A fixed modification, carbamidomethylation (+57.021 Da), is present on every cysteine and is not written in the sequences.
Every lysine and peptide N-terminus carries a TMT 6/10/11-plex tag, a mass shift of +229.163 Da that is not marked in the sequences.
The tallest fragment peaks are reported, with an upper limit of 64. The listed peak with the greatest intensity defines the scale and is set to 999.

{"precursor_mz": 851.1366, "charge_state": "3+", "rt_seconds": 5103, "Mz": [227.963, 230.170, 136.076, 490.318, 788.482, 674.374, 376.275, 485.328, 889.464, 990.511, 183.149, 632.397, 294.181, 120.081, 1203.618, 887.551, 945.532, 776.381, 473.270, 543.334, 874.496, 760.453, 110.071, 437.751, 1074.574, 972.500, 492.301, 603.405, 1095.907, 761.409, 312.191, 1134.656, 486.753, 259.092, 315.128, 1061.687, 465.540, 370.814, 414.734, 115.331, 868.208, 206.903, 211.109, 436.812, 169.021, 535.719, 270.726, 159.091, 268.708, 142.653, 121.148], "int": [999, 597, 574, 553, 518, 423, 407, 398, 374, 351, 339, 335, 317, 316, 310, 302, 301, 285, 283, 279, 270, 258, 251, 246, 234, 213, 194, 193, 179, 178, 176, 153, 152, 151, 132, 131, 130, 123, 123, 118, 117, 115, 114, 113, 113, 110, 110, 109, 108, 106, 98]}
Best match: LAAFQNAEEYNAIVGQLNK (confidence 99%)
Formula: C109[13C]8H185N27[15N]2O34
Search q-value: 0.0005
From protein: LP02603p (Dmel\CG15818, Q9VM16)
Residues the ladder does not order: L1-A3, Y10-I13, G15-Q16
Peak labels:
- 120.08: imm F
- 136.08: imm Y
- 230.17: whole tag
- 315.13: int NAE
- 376.28: y1+
- 485.33: b3+
- 490.32: y2+
- 603.41: y3+
- 632.40: b4+
- 760.45: b5+
- 788.48: y5+
- 874.50: b6+
- 887.55: y6+
- 945.53: b7+
- 1074.57: b8+
- 1203.62: b9+

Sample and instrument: Organism: Drosophila melanogaster. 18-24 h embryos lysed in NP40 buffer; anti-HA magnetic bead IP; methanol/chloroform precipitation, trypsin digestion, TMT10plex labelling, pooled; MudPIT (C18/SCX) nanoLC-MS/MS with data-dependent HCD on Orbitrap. The sample: material: embryos; time: 18-24 h after egg laying; extract: anti-HA immunoprecipitation; mixed conditions: BRWD3-HA IP and Oregon-R control IP, 3 replicates each. Peptides were generated by digestion with trypsin. The fragmentation method was HCD, and the measurements were made on Orbitrap Fusion.